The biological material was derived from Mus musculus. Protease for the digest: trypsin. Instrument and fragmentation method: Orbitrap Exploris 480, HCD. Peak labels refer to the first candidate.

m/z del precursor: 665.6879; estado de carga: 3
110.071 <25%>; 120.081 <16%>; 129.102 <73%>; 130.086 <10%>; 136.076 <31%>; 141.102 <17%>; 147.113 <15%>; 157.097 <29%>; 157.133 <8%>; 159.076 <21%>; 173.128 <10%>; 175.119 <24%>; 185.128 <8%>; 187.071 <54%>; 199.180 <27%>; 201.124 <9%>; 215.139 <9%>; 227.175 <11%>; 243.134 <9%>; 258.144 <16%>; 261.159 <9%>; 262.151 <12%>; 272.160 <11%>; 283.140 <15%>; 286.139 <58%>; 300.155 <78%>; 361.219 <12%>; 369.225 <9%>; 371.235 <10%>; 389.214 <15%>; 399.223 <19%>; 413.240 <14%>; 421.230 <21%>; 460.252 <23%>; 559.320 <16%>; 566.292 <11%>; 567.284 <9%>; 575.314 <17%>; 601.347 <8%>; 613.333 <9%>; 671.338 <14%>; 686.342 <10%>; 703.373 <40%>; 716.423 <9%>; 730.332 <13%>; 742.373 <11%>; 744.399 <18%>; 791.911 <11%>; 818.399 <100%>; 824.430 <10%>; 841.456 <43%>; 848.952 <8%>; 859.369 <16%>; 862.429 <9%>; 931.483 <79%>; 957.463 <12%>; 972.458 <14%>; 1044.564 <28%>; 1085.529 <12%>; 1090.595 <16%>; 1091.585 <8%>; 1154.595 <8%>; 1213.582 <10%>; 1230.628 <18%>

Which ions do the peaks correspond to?
147.113 -> y1 +K | 389.214 -> y3 +NQ | 460.252 -> y4 +A | 559.320 -> y5 +V | 744.399 -> y7 +GQ | 841.456 -> y8 +P | 421.230 -> y8++ | 1085.529 -> y10 +DE | 1213.582 -> y11 +Q | 671.338 -> y12++ +K | 791.911 -> y15++ +AGL | 187.071 -> b2 +DA | 300.155 -> b3 +L | 413.240 -> b4 +L | 1154.595 -> b11 | 129.102 -> y1-H2O | 130.086 -> y1-NH3 | 258.144 -> y2-NH3 | 824.430 -> y8-NH3 | 159.076 -> a2 | 272.160 -> a3 | 283.140 -> internal PGQ

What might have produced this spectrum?
DALLAGLKQDEPGQVANQK
Confidence in the match: 99%
Other candidates: -
Another precursor seems to contribute: VGELLDQDVVSR (2+), giving 157.097 -> b2 | 175.119 -> y1 | 262.151 -> y2 | 286.139 -> b3 | 361.219 -> y3 | 399.223 -> b4 | 575.314 -> y5 | 703.373 -> y6 | 818.399 -> y7 | 931.483 -> y8 | 1044.564 -> y9 | 1230.628 -> y11